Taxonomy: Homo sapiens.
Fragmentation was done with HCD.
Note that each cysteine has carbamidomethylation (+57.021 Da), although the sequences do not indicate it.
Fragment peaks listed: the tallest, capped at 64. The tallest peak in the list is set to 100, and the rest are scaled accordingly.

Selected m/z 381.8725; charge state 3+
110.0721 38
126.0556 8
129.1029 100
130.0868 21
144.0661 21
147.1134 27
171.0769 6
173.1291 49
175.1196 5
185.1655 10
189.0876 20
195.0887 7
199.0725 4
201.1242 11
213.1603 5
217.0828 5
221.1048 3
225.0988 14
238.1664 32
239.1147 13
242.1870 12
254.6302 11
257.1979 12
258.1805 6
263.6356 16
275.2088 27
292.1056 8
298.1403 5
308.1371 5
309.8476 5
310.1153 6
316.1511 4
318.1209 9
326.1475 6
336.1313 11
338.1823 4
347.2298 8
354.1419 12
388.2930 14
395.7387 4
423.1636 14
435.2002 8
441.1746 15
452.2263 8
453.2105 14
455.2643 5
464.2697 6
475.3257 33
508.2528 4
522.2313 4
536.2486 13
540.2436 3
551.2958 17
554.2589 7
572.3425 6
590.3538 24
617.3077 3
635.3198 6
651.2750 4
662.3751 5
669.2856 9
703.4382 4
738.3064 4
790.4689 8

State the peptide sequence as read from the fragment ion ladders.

With m/z 381.8725 and charge 3+, the precursor has a neutral mass of 1142.596 Da.

y series, reading in from the C-terminus, initial value water plus a proton (19.018):
y1 147.1134: +128.0956 = K
y2 275.2088: +128.0954 = K
y3 388.2930: +113.0842 = L/I
y4 475.3257: +87.0327 = S
y5 590.3538: +115.0281 = D
y6 703.4382: +113.0844 = L/I
y7 790.4689: +87.0307 = S
What remains between the final y ion and the whole peptide (MH+)? 353.13 = residues left unassigned

b series | from N-terminus | start H+ (1.007):
b2 217.0828: +216.0755 = a gap, perhaps D + T, or E + S
b3 354.1419: +137.0591 = H
b4 441.1746: +87.0327 = S
b5 554.2589: +113.0843 = L/I
b6 669.2856: +115.0267 = D

The steps fix [gap 216.0755]HSLDSLKK, where a mass stands for residues that they leave open. Any L could be I.

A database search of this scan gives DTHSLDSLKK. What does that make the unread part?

The gap of 216.0755 is DT, calculated 216.075.
The whole peptide comes to 1142.593 Da, against 1142.596 measured.

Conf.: 0.99
Fragment assignments: y1-18 129.1029, internal-SL-28 173.1291, H immonium 110.0721, y4 475.3257, y4^2 238.1664, y2 275.2088, y1 147.1134, y5 590.3538, y1-17 130.0868, a2 189.0876, b4 441.1746, internal-HSLD 453.2105, internal-HS 225.0988, b4-18 423.1636, y3 388.2930, internal-TH 239.1147, b5-18 536.2486, internal-LK 242.1870, y2-18 257.1979, b3 354.1419, internal-SL 201.1242, b3-18 336.1313, b6 669.2856, y7 790.4689, b5 554.2589, y5-18 572.3425, y8^2 464.2697, y2-17 258.1805, a3 326.1475, internal-SLD-18 298.1403, b2 217.0828, y8-18^2 455.2643, y8^3 309.8476, internal-SLD 316.1511, b6-18 651.2750, y7^2 395.7387, b7-18 738.3064, internal-HSL 338.1823, y6 703.4382, b2-18 199.0725, internal-TH-18 221.1048